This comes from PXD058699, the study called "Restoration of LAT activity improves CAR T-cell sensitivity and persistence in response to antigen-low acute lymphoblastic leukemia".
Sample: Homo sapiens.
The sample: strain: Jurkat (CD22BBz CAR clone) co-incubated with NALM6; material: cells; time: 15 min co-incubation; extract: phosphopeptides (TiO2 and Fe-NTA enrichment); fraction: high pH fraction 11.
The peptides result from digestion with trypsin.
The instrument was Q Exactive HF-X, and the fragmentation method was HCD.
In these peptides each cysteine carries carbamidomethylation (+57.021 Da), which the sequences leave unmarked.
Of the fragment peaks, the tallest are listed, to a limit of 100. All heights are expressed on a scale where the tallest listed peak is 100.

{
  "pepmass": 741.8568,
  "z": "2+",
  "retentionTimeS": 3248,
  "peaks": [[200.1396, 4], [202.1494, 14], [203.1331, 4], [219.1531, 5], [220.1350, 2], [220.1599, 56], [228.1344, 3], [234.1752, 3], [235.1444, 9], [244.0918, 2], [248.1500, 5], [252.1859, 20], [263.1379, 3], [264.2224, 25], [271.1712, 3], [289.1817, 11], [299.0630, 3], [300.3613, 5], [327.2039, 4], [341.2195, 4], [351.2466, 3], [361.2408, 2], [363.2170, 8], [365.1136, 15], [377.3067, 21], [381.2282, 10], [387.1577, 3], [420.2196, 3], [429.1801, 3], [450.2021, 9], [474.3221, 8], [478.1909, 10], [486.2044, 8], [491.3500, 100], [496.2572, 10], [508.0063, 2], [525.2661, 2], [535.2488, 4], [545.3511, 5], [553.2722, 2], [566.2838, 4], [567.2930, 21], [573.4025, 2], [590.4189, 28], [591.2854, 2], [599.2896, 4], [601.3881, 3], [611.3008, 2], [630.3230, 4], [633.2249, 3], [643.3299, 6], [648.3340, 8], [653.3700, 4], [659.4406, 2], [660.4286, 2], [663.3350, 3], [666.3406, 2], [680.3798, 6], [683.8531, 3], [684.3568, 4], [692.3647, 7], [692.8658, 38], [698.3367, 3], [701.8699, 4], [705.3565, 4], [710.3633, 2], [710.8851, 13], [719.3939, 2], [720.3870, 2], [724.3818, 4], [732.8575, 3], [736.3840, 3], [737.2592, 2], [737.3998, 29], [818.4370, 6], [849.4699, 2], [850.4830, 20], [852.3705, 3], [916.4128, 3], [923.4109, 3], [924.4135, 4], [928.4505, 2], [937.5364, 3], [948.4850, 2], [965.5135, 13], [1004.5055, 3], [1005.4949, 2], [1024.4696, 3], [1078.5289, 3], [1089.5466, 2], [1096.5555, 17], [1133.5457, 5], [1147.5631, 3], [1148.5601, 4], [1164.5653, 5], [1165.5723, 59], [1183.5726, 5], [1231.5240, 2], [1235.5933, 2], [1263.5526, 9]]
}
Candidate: SK(+4)S(ph)MDLGIADETK(+4)
Certainty: 99%
Mods: a SILAC label on K2, phosphorylation on S3 and a SILAC label on K13
Monoisotopic mass: 1481.6924 Da
Error: +4.5 ppm
Backbone bonds with an ion: 11 of 12
Observed mass: 1481.699 Da
Order not shown by the fragments: T12-K13
Ion assignments: 202.1494 = b2-H2O+; 203.1331 = b2-NH3+; 220.1599 = b2+; 234.1752 = y2-H2O+; 252.1859 = y2+; 289.1817 = b3-H3PO4+; 363.2170 = y3-H2O+; 381.2282 = y3+; 387.1577 = b3+; 420.2196 = b4-H3PO4+; 450.2021 = b8-NH3++; 496.2572 = y4+; 535.2488 = b5-H3PO4+; 567.2930 = y5+; 633.2249 = b5+; 648.3340 = b6-H3PO4+; 680.3798 = y6+; 692.8658 = precursor-H3PO4++; 698.3367 = y12++; 705.3565 = b7-H3PO4+; 719.3939 = y7-H2O+; 732.8575 = precursor-H2O++; 737.3998 = y7+; 818.4370 = b8-H3PO4+; 850.4830 = y8+; 916.4128 = b8+; 948.4850 = y9-NH3+; 965.5135 = y9+; 1004.5055 = b10-H3PO4+; 1078.5289 = y10-H2O+; 1096.5555 = y10+; 1133.5457 = b11-H3PO4+; 1165.5723 = y11-H3PO4+; 1231.5240 = b11+; 1263.5526 = y11+